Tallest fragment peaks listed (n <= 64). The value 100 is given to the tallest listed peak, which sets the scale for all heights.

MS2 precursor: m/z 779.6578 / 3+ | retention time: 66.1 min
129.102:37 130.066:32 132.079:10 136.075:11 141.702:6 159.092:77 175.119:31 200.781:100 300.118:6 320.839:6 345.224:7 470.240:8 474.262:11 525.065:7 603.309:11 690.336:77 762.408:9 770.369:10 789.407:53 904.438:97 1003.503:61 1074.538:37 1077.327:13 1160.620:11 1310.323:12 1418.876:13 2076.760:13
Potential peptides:
1. MADENGDDDNWAVDVSEEAVR [99%]
Mods: none
Elemental formula: C94H141N27O41S
Calculated mass: 2335.9499 Da
Precursor mass error: +0.7 ppm
From protein: Eukaryotic translation initiation factor 5 (408979, A0A7M7R362)
Assigned peaks: {"y8": 904.438, "y6": 690.336, "immonium W": 159.092, "y9": 1003.503, "y7": 789.407, "y10": 1074.538, "y1": 175.119, "b10": 1077.327, "y4": 474.262, "y5": 603.309, "y3": 345.224}

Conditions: The sample material stems from Apis mellifera. Protein digestion was performed with trypsin. Run on Q Exactive.